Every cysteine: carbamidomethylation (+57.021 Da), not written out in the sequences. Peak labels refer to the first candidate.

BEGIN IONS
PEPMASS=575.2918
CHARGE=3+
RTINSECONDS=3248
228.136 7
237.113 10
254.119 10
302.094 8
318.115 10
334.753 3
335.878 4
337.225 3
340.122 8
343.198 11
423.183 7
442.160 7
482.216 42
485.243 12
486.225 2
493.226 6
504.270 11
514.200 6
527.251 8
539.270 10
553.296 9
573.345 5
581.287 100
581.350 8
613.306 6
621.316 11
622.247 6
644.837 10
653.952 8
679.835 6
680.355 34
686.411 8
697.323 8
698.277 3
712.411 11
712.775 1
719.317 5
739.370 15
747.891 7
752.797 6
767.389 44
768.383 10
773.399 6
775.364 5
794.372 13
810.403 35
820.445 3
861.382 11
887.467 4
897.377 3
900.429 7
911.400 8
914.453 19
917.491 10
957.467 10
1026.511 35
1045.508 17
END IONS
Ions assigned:
m/z 581.287: y4
m/z 767.389: y6
m/z 482.216: y3
m/z 810.403: b8
m/z 680.355: y5
m/z 914.453: y7
m/z 485.243: b5
m/z 957.467: b9
m/z 697.323: b7
Sequence: LADANPDIFSVVFCR
Estimated probability: 0.99
PTMs: only the fixed ones; Formula: C77H118N20O23S; Precursor error: +7.9 ppm; Explained intensity: 44%; Backbone bonds with an ion: 7 of 14; Measured neutral mass: 1722.854 Da

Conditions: Species: Flavobacterium johnsoniae. The protease used was trypsin. MS/MS acquired on timsTOF Pro.